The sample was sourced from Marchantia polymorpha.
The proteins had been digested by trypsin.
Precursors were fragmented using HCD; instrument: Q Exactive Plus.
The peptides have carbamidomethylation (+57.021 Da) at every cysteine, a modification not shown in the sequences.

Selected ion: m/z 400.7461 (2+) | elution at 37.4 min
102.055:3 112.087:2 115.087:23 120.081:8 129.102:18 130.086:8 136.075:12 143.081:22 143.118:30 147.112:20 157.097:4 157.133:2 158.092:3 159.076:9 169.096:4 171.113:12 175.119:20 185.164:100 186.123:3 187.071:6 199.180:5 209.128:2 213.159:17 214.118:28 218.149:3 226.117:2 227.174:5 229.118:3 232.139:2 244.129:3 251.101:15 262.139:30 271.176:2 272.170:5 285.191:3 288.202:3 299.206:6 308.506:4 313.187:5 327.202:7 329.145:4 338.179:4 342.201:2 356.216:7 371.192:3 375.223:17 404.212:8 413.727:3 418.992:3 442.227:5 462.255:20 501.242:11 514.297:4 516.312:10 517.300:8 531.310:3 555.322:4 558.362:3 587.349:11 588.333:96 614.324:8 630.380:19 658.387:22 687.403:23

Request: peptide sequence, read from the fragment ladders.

Taking the precursor at m/z 400.7461 with its charge of 2+, we get a neutral mass of 799.478 Da.

y ladder as read from the C-terminus, with water plus a proton (19.018) as the base:
y1 147.112: +128.094 = K
y2 262.139: +115.027 = D
y3 375.223: +113.084 = L/I
y? 531.310: +156.087 = possibly R, or G + V (order not shown)
y? 588.333: +57.023 = G
y? 687.403: +99.070 = V
Spacing between the final y ion and MH+: 113.08 = L/I

Take a proton (1.007) as the start and read the b series from the N-terminus:
b2 213.159: +212.152 = possibly L/I + V (order not shown)
b? 327.202: +114.043 = possibly N, or G + G

b 327.202 plus y 531.310 differs from the neutral mass plus two protons by 57.02 = G
b 327.202 plus y 375.223 differs from the neutral mass plus two protons by 99.07 = V

The peptide assignment is LVGGVIDK, for which the calculated mass is 799.480 Da. Note that the steps do not separate L from I.

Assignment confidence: 99%
Fragment matches:
| m/z | ion |
|---|---|
| 185.164 | a2 |
| 588.333 | y6 |
| 262.139 | y2 |
| 214.118 | internal VGG |
| 687.403 | y7 |
| 147.112 | y1 |
| 129.102 | y1-H2O |
| 375.223 | y3 |
| 213.159 | b2 |
| 130.086 | y1-NH3 |
| 327.202 | b4 |
| 299.206 | a4 |
| 313.187 | internal VGGV |
| 157.097 | internal VG |
| 531.310 | y5 |
| 229.118 | internal ID |
| 244.129 | y2-H2O |